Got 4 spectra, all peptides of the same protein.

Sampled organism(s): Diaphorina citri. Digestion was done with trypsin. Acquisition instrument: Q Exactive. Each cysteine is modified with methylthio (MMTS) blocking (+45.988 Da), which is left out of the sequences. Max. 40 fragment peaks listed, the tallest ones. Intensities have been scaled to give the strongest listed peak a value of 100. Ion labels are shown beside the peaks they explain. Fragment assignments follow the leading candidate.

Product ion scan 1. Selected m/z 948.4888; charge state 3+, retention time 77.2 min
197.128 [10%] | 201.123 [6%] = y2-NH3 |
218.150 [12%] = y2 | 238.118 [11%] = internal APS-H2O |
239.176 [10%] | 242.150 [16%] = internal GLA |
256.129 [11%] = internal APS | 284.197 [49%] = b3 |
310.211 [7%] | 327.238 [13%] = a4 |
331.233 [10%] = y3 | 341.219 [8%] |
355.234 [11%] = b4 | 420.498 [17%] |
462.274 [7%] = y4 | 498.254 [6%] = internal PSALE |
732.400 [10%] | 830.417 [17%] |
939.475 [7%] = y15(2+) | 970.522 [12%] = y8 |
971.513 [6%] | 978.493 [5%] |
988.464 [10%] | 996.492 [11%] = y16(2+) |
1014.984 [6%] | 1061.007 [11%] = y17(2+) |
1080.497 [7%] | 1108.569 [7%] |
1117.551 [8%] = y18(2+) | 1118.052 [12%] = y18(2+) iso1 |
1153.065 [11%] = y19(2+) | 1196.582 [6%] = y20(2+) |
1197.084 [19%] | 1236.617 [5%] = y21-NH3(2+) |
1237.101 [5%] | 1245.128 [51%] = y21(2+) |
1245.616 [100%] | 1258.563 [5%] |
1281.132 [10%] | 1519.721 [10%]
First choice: LGLAPSALENYQTMLRDPTFYMIAK
Assignment confidence: 0.99
Competing matches: none

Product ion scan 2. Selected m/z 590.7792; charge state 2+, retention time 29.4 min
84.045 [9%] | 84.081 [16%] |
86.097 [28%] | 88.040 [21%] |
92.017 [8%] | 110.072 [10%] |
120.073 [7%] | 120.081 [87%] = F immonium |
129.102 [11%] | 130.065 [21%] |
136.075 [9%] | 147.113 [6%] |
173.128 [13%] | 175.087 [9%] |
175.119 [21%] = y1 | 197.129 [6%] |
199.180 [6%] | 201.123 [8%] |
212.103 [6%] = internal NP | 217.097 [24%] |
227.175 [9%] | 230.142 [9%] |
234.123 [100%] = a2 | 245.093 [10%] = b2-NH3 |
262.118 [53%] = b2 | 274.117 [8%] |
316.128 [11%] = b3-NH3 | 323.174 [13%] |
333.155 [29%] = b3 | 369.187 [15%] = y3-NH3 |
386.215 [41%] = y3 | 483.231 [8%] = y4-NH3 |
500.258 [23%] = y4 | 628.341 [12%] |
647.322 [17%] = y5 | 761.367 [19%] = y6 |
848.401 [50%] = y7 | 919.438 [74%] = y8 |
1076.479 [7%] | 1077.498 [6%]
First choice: NFASNFNPNR
Assignment confidence: 0.99
Competing matches: none

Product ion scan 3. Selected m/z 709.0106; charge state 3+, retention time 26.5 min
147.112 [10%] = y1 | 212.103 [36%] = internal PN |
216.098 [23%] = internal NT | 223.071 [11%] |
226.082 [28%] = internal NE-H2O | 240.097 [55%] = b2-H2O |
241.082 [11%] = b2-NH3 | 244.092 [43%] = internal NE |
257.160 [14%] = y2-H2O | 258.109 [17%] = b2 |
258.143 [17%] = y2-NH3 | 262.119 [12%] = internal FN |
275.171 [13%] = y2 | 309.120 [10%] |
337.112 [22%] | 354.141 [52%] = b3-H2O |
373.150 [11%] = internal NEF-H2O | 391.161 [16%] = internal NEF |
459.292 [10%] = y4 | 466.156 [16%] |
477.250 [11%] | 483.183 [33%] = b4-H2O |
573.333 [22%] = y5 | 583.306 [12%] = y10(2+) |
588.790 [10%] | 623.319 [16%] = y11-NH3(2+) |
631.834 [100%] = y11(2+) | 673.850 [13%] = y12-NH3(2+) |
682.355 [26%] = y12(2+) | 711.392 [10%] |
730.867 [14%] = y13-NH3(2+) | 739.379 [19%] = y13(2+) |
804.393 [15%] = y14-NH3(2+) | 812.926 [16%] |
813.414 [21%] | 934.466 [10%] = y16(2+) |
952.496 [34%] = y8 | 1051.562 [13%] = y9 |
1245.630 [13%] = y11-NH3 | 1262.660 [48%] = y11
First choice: EQNEFNTPNVNQHNALQK
Assignment confidence: 0.99
Competing matches: none

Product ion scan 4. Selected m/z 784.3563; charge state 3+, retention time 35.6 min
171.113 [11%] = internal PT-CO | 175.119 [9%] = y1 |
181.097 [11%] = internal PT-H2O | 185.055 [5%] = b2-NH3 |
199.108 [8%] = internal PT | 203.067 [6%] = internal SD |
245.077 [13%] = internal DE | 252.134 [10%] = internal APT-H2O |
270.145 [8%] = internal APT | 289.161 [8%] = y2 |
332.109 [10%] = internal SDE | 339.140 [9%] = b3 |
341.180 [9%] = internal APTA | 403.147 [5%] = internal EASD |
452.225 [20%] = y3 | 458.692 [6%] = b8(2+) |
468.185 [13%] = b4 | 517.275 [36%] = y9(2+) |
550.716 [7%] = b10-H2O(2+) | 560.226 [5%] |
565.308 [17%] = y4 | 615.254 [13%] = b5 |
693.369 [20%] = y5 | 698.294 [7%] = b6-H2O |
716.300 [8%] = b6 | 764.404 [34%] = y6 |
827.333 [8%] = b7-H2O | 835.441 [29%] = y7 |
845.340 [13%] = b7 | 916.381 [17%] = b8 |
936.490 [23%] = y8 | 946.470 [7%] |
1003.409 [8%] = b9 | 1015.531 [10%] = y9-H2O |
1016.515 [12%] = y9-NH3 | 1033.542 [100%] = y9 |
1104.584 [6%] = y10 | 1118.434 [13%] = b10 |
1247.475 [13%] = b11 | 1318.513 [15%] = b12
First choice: NSHEFTEASDEAPTAAQIYNR
Assignment confidence: 0.99
Competing matches: none

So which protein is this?
Allergen Cr-PI (LOC103514781, A0A1S4EI64).

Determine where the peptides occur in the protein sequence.
NFASNFNPNR (62-71), LGLAPSALENYQTMLRDPTFYMIAK (528-552), NSHEFTEASDEAPTAAQIYNR (838-858), EQNEFNTPNVNQHNALQK (944-961).

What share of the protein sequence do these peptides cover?
7%, that is 74 of 1078 residues.